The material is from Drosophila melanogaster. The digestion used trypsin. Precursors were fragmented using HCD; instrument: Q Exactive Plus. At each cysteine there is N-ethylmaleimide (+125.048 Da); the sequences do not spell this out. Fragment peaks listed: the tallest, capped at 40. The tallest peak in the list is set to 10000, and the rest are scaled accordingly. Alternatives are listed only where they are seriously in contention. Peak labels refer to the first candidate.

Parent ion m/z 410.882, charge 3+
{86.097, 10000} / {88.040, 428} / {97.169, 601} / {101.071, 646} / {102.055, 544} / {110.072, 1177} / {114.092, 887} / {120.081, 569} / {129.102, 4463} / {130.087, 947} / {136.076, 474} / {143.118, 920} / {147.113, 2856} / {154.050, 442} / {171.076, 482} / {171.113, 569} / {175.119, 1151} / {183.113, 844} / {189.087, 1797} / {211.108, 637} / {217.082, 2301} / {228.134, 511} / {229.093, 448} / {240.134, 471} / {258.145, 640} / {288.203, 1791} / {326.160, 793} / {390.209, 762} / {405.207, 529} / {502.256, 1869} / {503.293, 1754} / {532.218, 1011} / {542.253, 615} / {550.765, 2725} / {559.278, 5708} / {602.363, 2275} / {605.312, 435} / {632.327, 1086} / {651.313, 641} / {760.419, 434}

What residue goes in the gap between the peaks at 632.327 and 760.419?
That is a gap of 128.092, so it matches lysine (K) (residue mass 128.095).

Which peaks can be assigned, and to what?
147.113 = y1, 632.327 = y5, 760.419 = y6, 502.256 = y8++, 559.278 = y9++, 228.134 = b2, 129.102 = y1-H2O, 130.087 = y1-NH3, 258.145 = y2-NH3, 550.765 = y9-NH3++, 211.108 = b2-NH3, 405.207 = prec-NH3+++, 229.093 = internal NN, 86.097 = imm L/I, 88.040 = imm D, 101.071 = imm Q, 102.055 = imm E

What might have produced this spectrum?
LNNEKDELQK, probability 99%

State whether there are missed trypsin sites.
Missed cleavages: 1; C-terminal to K5.

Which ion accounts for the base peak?
The ion imm L/I accounts for m/z 86.097: the immonium ion of leucine or isoleucine.

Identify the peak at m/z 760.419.
Ion: y6. m/z: 760.419. Corresponds to the last 6 residues (KDELQK), charge 1+.